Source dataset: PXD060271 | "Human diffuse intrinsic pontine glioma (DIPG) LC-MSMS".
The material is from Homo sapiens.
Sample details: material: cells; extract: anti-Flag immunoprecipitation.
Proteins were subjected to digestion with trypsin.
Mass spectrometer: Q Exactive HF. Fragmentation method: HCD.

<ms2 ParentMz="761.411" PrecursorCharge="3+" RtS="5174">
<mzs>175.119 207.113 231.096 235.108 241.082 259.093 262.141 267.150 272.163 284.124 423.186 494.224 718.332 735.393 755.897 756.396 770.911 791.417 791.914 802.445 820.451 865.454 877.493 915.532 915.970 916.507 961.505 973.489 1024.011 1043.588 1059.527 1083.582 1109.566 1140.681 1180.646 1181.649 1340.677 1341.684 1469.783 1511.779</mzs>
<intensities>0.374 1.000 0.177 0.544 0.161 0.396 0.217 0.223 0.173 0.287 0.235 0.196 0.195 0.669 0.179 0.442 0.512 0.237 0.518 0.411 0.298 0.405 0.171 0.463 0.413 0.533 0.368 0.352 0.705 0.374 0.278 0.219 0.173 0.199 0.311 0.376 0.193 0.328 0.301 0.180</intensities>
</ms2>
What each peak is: a2 = 231.10, b2-H2O = 241.08, b2 = 259.09, y2 = 262.14, internal-LSA = 272.16, y13++ = 735.39, y14++ = 770.91, y15++ = 820.45, b18++ = 961.51, y9 = 1083.58, y13 = 1469.78
Top hit: EELSALVAPAFAH[Carbamidomethyl]TSQVLVDK 35%
Neutral mass: 2281.211 Da